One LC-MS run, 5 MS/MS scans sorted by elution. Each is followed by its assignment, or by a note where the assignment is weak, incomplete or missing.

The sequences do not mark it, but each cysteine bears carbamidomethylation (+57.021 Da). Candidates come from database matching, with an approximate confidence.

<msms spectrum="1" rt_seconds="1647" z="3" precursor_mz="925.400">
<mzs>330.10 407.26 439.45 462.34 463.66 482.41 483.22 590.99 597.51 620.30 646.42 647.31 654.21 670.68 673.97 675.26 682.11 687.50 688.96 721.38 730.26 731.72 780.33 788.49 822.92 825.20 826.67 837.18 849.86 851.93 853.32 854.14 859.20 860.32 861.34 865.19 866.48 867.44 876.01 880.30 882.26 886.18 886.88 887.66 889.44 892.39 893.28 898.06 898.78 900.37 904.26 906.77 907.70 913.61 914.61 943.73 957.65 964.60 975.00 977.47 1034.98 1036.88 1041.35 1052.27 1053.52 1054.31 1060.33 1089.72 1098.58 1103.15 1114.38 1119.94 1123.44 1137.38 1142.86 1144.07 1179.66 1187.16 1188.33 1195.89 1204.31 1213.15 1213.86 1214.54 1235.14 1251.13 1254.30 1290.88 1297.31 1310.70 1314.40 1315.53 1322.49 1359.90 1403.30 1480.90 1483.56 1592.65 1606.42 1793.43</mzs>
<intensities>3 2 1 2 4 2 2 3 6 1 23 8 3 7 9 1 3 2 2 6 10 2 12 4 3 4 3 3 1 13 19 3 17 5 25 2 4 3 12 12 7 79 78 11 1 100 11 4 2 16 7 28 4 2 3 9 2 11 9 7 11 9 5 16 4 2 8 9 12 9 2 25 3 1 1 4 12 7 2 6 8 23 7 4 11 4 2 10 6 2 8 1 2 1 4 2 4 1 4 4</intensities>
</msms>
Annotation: 462.34 = y4; 646.42 = y12 2+; 654.21 = b7; 730.26 = y13 2+; 780.33 = y14 2+; 851.93 = b17-H2O 2+; 861.34 = b17 2+; 866.48 = y16 2+; 892.39 = parent-H3PO4 3+; 1041.35 = b10; 1052.27 = y9; 1123.44 = y10; 1235.14 = b24 2+; 1290.88 = b25-H2O 2+ or b25-NH3 2+
Proposed sequence: AKPAAQSEEETATS(ph)PAASPT(ph)PQSAER as its M+2 isotope (possible, 60%) or AKPAAQSEEETATS(ph)PAAS(ph)PTPQSAER as its M+2 isotope (unlikely, 30%)
Same sequence; the site is what is uncertain.
Neutral mass: 2773.178 Da (M+2 peak)

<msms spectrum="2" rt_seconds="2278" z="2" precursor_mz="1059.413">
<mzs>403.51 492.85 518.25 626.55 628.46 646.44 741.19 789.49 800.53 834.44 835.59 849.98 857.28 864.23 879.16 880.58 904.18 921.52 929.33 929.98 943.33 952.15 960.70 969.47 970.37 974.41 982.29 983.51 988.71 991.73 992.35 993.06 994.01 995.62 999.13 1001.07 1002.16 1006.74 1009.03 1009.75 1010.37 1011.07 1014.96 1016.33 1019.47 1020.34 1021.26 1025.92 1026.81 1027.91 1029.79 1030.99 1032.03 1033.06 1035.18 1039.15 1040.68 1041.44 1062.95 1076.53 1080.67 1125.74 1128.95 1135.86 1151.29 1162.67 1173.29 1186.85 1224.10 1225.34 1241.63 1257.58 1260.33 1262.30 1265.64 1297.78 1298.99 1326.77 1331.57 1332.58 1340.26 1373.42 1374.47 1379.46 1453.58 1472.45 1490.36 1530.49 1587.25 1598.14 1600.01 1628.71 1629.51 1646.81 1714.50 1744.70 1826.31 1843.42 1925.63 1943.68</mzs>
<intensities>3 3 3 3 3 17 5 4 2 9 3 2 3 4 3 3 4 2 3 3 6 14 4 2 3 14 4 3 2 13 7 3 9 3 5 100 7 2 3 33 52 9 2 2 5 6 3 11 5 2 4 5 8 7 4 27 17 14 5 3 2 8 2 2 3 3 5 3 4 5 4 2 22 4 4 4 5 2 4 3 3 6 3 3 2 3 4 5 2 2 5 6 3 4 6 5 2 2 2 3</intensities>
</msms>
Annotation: 518.25 = y4; 646.44 = y5; 834.44 = y7; 835.59 = y7 isotope; 857.28 = b8; 921.52 = y8; 974.41 = y9-H2O; 992.35 = y9; 1010.37 = parent-H3PO4 2+; 1162.67 = y11-H3PO4; 1260.33 = y11; 1373.42 = b14-H3PO4; 1374.47 = b14-H3PO4 isotope; 1453.58 = b14-H2O; 1646.81 = y15-H3PO4; 1714.50 = b16; 1744.70 = y15; 1925.63 = b18-NH3
Proposed sequence: SATLS(ph)STEST(ph)ASGMQDEVR as its M+1 isotope (unlikely, 35%) or SATLSS(ph)TEST(ph)ASGMQDEVR as its M+1 isotope (unlikely, 15%) or SATLS(ph)STES(ph)TASGMQDEVR as its M+1 isotope (unlikely, 15%) or SATLS(ph)STESTAS(ph)GMQDEVR as its M+1 isotope (unlikely, 10%)
Same sequence; the site is what is uncertain.
Neutral mass: 2116.811 Da (M+1 peak)

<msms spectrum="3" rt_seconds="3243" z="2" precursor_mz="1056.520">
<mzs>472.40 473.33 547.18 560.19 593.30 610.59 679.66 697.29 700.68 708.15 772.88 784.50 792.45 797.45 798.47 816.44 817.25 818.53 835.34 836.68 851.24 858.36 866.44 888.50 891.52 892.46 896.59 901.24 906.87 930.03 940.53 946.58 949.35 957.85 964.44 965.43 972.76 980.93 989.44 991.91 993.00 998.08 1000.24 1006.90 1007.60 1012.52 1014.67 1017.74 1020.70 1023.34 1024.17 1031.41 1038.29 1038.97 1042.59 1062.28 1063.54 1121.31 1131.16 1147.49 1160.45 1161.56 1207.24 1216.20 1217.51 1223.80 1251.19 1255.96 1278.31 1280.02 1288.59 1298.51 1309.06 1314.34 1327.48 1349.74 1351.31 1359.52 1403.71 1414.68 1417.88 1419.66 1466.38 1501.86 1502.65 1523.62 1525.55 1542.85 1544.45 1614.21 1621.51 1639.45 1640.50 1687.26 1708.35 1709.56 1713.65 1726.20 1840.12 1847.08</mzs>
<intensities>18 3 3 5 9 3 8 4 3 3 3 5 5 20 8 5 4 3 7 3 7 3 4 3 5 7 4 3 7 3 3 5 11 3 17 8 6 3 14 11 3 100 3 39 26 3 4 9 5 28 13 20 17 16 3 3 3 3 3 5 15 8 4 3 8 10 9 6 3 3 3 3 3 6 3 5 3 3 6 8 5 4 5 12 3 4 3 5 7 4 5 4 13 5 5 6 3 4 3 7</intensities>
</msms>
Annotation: 472.40 = y4; 473.33 = y4 isotope; 593.30 = b6-NH3; 610.59 = b6; 679.66 = b7-H2O; 784.50 = b8; 797.45 = y7; 798.47 = y7 isotope; 866.44 = y8-H3PO4; 964.44 = y8; 1006.90 = parent-H3PO4 2+; 1031.41 = b10-NH3; 1063.54 = y9; 1147.49 = b11; 1160.45 = y10; 1161.56 = y10 isotope; 1327.48 = y11; 1403.71 = y13-H3PO4; 1414.68 = y12; 1501.86 = y13
Proposed sequence: LVGLNLSSS(ph)PVS(ph)PVESPLR as its M+1 isotope (probable, 95%)
Intensity explained: 28%
Bond coverage: 8 of 18
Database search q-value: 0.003
Neutral mass: 2111.025 Da (M+1 peak)
Order taken from the database: L1-L6, P13-E15, S16-R19

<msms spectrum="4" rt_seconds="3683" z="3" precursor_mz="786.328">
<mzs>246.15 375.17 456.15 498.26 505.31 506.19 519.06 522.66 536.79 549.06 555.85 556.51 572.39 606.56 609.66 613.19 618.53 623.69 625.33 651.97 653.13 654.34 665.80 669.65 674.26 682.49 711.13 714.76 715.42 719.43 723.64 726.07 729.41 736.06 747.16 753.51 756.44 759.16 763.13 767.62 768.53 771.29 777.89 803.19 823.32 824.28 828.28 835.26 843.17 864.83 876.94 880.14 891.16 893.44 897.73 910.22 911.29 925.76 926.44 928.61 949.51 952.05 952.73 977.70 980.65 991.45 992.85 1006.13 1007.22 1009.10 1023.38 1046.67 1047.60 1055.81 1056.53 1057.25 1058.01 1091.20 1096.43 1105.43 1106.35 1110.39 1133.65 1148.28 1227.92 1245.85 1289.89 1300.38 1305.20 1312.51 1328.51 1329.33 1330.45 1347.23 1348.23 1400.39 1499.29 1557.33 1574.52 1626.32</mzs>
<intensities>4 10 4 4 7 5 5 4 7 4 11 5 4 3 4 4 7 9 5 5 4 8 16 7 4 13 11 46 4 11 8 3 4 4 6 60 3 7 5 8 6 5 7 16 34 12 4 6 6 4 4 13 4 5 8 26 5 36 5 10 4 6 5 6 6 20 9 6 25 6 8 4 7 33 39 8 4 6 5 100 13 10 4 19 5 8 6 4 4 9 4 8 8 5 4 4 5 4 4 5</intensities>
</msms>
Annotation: 246.15 = y2; 375.17 = y3; 555.85 = y9 2+; 613.19 = b6-H3PO4; 623.69 = b11 2+; 625.33 = b12-H3PO4 2+; 682.49 = y12 2+; 711.13 = b6; 714.76 = b13-H2O 2+; 723.64 = b13 2+; 753.51 = parent-H3PO4 3+; 803.19 = b15-H3PO4 2+; 823.32 = y14 2+; 876.94 = b16-H3PO4 2+; 880.14 = y15 2+; 910.22 = y7; 911.29 = y7 isotope; 925.76 = b16 2+; 928.61 = y16-H2O 2+ or y16-NH3 2+; 991.45 = b17 2+ or y8-H2O; 1007.22 = b18-H3PO4 2+; 1055.81 = b18 2+; 1105.43 = b19 2+; 1110.39 = y9; 1148.28 = b11-H3PO4; 1329.33 = b12-H2O; 1330.45 = b12-H2O isotope; 1347.23 = b12; 1348.23 = b12 isotope; 1574.52 = b14
Proposed sequence: S(ph)LDSDLS(ph)DGPVTVQEFMEVK as its M+1 isotope (likely, 75%) or SLDS(ph)DLS(ph)DGPVTVQEFMEVK as its M+1 isotope (unlikely, 20%)
Same sequence; the site is what is uncertain.
Neutral mass: 2355.962 Da (M+1 peak)

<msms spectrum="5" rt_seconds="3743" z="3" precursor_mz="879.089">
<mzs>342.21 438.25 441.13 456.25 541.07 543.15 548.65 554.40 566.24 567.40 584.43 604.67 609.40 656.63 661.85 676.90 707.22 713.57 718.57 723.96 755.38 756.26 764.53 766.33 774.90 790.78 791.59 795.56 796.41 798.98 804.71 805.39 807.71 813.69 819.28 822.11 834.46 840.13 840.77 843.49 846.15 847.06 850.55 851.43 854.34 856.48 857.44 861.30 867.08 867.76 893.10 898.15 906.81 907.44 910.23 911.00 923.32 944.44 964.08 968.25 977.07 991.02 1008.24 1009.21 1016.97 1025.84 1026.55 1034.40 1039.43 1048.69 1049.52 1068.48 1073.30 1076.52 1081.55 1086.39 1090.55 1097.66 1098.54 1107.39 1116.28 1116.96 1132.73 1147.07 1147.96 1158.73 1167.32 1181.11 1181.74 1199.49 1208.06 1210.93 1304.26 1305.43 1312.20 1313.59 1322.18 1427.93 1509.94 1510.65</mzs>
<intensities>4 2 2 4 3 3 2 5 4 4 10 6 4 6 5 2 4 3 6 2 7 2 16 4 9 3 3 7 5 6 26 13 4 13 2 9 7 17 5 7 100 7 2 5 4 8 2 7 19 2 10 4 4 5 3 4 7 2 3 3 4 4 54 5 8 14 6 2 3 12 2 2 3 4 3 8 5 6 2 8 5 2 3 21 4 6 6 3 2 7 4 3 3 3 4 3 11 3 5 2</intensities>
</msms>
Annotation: 441.13 = y3; 456.25 = b5; 584.43 = b6; 707.22 = y5; 764.53 = b14 2+; 774.90 = y13 2+; 804.71 = b15-H2O 2+; 813.69 = b15 2+; 822.11 = y6; 846.15 = parent-H3PO4 3+; 893.10 = y7; 910.23 = y8-H3PO4; 923.32 = b9; 1008.24 = y8; 1025.84 = y17 2+; 1048.69 = b20-H3PO4 2+; 1086.39 = b10; 1107.39 = y9; 1147.07 = b21 2+; 1199.49 = b11; 1322.18 = y11
Proposed sequence: LGLTAQPELYLLNTVDADS(ph)VVS(ph)R as its M+1 isotope (confident, 99%)
Intensity explained: 50%
Bond coverage: 13 of 22
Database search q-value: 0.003
Neutral mass: 2634.245 Da (M+1 peak)
Order taken from the database: L1-A5, P7-L9, N13-T14, S19-V20, S22-R23

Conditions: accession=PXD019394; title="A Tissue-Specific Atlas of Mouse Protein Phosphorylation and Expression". The sample was obtained from Mus musculus. Experimental condition: run type: fraction series; material: testis; extract: phosphopeptides, SCX-IMAC enrichment; fraction: 1. Proteolysis was carried out with trypsin. Mass spectrometer LTQ Orbitrap, fragmentation CID. The fragment scans are low resolution (about ±0.5 m/z).